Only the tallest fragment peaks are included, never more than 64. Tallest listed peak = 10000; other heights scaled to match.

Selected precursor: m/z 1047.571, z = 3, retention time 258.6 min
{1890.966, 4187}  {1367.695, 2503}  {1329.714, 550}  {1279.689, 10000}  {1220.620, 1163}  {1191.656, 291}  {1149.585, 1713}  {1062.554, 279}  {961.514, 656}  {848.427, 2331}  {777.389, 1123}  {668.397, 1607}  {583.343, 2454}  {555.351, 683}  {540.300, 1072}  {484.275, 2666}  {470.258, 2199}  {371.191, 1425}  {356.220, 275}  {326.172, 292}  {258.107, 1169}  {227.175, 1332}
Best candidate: ILEQVPLDTLKPAQQVFASTLAAELAMSR (90%)
Cleavages seen: 12 of 28; Protein: Lipoprotein (PP_1325, Q88N87); Protein's organism: Pseudomonas putida; Order not shown by the fragments: P6-K11, P12-V16, A23-R29
Ion assignments: 777.389 [y7], 848.427 [y8 +A], 961.514 [y9 +L], 1062.554 [y10 +T], 1149.585 [y11 +S], 1220.620 [y12 +A], 1367.695 [y13 +F], 1890.966 [y18], 1279.689 [y24 2+], 227.175 [b2 +IL], 356.220 [b3 +E], 484.275 [b4 +Q], 583.343 [b5 +V], 555.351 [a5], 258.107 [internal EQ], 326.172 [internal PLD], 371.191 [internal LEQ], 470.258 [internal LEQV], 540.300 [internal PLDTL], 668.397 [internal PLDTLK]

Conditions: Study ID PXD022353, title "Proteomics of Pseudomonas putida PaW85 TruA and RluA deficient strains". The sample was obtained from Pseudomonas putida KT2440. Conditions of this sample: strain: PaW85 (KT2440 isogenic); material: whole cells; genotype: wild type; medium: M9 glucose + casamino acids; time: mid-log phase. The peptides result from digestion with trypsin. For these measurements the instrument was LTQ Orbitrap XL.